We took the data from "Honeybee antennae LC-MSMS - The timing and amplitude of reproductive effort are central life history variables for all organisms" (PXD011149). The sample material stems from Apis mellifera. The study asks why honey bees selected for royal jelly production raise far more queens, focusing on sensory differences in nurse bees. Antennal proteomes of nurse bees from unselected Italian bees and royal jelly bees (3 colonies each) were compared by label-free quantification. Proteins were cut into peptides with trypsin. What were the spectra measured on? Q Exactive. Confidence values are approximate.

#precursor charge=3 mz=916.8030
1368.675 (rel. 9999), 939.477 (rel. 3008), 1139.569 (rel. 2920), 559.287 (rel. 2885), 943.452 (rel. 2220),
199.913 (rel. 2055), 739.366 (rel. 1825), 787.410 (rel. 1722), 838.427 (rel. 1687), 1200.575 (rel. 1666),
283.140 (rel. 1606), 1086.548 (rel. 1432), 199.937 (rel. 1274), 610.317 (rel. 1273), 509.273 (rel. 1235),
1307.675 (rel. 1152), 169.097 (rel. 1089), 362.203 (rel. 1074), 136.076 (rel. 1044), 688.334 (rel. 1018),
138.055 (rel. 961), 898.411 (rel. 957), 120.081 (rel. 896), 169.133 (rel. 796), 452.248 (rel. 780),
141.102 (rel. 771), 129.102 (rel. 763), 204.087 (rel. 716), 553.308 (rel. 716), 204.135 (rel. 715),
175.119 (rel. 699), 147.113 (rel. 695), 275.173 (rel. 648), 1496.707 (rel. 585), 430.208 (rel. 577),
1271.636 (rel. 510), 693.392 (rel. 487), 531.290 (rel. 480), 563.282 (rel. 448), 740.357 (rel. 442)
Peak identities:
147.113: y1
204.135: y2
275.173: y3
362.203: y4
509.273: y5
610.317: y6
739.366: y7
838.427: y8
939.477: y9
1086.548: y10
1200.575: y11
1271.636: y12
1368.675: y13
559.287: b6
688.334: b7
943.452: b10
1139.569: b12
129.102: y1-H2O
740.357: y15-NH3 2+
531.290: a6
141.102: int. AP-CO
169.097: int. AP
283.140: int. PAN
430.208: int. PANF
452.248: int. PTGPV
120.081: imm. F
136.076: imm. Y
Likeliest peptide: AYGPGIEPTGPVIGAPANFTVETFSAGK - high
Modifications: none
Mass error: +2.4 ppm
Bond coverage: 17 of 27
Organism: Apis mellifera
Measured neutral mass: 2747.387 Da
Residues whose order the peaks leave open: A1-I6, P8-G10, P11-V12, I13-A15